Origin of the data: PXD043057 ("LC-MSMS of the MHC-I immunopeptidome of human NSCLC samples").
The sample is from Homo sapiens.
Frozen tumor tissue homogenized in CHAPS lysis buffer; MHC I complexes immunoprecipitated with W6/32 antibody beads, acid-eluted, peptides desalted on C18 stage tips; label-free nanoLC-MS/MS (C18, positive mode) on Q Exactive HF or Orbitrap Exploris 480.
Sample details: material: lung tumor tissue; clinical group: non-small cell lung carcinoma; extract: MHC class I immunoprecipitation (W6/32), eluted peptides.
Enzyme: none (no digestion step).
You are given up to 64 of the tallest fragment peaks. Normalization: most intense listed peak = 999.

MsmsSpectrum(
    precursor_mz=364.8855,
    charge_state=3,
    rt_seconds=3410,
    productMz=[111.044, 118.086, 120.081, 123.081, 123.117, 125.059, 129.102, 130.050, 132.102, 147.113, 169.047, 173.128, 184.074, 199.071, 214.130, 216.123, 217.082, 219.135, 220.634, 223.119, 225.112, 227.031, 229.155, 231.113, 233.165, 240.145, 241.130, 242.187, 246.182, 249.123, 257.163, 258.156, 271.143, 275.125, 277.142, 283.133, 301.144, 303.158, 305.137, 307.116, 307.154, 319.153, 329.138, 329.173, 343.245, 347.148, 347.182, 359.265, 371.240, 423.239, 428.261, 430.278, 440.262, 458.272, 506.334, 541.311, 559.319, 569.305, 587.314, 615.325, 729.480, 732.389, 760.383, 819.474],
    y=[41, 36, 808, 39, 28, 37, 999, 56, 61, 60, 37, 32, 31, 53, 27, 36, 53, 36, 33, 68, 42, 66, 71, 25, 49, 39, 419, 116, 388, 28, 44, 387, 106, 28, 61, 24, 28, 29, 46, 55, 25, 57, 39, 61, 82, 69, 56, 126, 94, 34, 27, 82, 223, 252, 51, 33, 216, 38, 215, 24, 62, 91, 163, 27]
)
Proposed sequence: TRISEFLKV (0.99)
Mods: none
Molecular formula: C50H85N13O14
Explained intensity: 56%
Cleavages seen: 7 of 8
Protein: Phosphatidylinositol-binding clathrin assembly protein (PICALM, Q13492)
Protein positions: 245-253
Observed mass: 1091.635 Da
Order not shown by the fragments: T1-R2
Peak identities:
118.086: y1
120.081: F immonium
199.071: int SE-H2O
217.082: int SE
220.634: b4-H2O²⁺
229.155: y2-NH3
240.145: b2-H2O
241.130: b2-NH3
242.187: int LK
246.182: y2
258.156: b2
343.245: a3
359.265: y3
371.240: b3
430.278: a4
440.262: b4-H2O
458.272: b4
506.334: y4
559.319: a5
569.305: b5-H2O
587.314: b5